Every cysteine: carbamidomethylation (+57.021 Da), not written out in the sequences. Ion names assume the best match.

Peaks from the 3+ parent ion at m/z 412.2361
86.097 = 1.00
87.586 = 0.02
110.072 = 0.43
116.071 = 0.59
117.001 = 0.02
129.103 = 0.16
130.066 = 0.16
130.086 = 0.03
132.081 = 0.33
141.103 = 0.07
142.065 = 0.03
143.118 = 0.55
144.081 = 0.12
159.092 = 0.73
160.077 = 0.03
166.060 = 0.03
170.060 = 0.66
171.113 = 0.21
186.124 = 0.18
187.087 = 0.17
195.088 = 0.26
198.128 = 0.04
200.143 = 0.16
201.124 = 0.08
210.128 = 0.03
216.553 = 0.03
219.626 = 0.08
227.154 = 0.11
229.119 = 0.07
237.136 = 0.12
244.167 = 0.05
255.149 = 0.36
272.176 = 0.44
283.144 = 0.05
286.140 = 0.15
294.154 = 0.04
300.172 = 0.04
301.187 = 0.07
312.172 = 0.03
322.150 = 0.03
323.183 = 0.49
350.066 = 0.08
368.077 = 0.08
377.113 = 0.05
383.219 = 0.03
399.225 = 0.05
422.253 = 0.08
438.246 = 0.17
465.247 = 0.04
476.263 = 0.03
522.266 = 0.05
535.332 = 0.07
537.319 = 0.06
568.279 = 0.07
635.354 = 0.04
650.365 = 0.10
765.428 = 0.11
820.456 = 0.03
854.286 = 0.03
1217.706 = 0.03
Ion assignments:
- 86.10: imm(L/I)
- 110.07: imm(H)
- 116.07: y1
- 143.12: IG-CO internal
- 159.09: imm(W)
- 171.11: IG internal
- 186.12: GK internal
- 195.09: HG internal
- 201.12: LD-CO internal
- 219.63: y4^2
- 229.12: LD internal
- 237.14: VH internal
- 244.17: y2
- 272.18: a2
- 286.14: GLD internal
- 300.17: b2
- 301.19: y3
- 323.18: HGK internal
- 383.22: y7^2
- 399.23: IGLD internal
- 422.25: VHGK internal
- 438.25: y4
- 465.25: DLVH internal
- 537.32: y5
- 765.43: y7
Rank 1: WIGLDLVHGKP
P(correct): 99%
Modifications: none
Elemental formula: C59H91N15O14
Error: -0.4 ppm
Share of listed intensity explained: 64%
Source protein: T-complex protein 1 subunit alpha (Tcp1, P11983)
Location: 485-495
Cleavage: one end was not made by the enzyme
Stretches of unproven order: W1-I2, G3-L4, D5-L6

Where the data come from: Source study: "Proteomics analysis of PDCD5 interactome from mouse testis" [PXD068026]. Organism(s): Mus musculus. Recorded for this sample: material: testis; genotype: wild type; extract: PDCD5 immunoprecipitate. Cleavage enzyme: trypsin. Instrument | Q Exactive Plus. Fragments with a clear isotope pattern were recalculated as singly charged ions.